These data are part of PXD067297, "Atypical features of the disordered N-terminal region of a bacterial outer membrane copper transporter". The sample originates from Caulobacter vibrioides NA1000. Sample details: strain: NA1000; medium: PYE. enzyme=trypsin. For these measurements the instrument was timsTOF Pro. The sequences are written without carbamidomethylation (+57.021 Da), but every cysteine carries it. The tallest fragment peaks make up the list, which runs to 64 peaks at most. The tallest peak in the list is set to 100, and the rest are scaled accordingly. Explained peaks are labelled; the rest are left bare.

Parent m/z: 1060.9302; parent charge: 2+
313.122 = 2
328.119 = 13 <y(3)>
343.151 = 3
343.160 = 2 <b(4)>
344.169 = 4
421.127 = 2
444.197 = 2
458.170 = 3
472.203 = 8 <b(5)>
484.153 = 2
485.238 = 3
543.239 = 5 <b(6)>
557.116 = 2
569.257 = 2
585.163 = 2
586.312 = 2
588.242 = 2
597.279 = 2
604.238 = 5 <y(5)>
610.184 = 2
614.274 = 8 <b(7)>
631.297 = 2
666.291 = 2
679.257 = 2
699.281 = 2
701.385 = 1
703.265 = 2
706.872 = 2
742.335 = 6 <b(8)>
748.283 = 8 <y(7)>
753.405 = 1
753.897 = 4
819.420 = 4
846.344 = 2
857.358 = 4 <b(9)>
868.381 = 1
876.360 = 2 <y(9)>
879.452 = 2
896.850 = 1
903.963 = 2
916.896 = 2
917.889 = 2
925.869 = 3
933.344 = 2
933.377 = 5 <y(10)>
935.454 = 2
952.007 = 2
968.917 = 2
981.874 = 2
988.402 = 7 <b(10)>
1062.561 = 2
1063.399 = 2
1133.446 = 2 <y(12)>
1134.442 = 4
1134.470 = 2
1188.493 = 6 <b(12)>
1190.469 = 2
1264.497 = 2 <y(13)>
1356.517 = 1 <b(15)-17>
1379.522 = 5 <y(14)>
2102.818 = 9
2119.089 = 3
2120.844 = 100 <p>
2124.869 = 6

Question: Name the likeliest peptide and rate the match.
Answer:
1. AAEAEAAQDMAEGGAGSFEGDH	0.99

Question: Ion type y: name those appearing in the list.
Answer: y3, y5, y7, y9, y10, y12, y13 and y14.

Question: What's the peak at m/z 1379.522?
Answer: Peak at m/z 1379.522, assigned y(14): the last 14 residues (DMAEGGAGSFEGDH), charge 1+.

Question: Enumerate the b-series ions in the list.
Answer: b4, b5, b6, b7, b8, b9, b10 and b12.

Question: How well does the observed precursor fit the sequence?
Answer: Theory gives m/z 1060.9267; the error is then +3.3 ppm.